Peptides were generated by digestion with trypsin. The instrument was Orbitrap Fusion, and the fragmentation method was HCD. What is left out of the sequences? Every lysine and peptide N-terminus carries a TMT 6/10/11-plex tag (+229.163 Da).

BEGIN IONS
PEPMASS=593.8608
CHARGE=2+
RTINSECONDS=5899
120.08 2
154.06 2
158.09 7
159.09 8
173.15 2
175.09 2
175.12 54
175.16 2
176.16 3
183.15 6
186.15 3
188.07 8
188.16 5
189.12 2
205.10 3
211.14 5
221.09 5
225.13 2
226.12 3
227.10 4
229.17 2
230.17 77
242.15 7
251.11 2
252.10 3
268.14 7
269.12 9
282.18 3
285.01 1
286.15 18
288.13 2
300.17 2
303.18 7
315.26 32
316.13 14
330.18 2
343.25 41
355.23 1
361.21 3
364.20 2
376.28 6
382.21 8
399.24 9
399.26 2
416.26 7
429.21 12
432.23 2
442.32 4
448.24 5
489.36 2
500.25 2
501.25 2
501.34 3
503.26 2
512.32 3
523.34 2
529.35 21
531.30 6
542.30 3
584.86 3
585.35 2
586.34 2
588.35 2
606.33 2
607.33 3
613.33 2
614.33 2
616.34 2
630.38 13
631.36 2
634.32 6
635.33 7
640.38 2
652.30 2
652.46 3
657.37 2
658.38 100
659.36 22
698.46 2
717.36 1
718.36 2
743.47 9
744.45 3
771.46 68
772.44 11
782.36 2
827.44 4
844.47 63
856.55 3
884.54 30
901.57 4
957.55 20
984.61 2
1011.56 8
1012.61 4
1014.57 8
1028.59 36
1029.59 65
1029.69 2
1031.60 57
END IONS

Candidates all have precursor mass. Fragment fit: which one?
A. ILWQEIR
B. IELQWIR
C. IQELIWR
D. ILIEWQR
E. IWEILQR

E = IWEILQR. Matching b and y ions: 4 for A, 4 for B, 4 for C, 7 for D and 10 for E.

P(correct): 95%
Assigned peaks:
y1-NH3: 158.09
imm(W): 159.09
y1: 175.12
whole tag: 230.17
int. LQ: 242.15
y2-NH3: 286.15
int. WE-CO: 288.13
y2: 303.18
a1: 315.26
int. WE: 316.13
b1: 343.25
int. ILQ: 355.23
y3-NH3: 399.24
y3: 416.26
int. WEI: 429.21
a2: 501.34
y4-NH3: 512.32
y4: 529.35
int. WEIL: 542.30
prec-H2O 2+: 584.86
prec-NH3 2+: 585.35
a3: 630.38
b3: 658.38
a4: 743.47
b4: 771.46
y6-NH3: 827.44
y6: 844.47
a5: 856.55
b5: 884.54
a6: 984.61
b6: 1012.61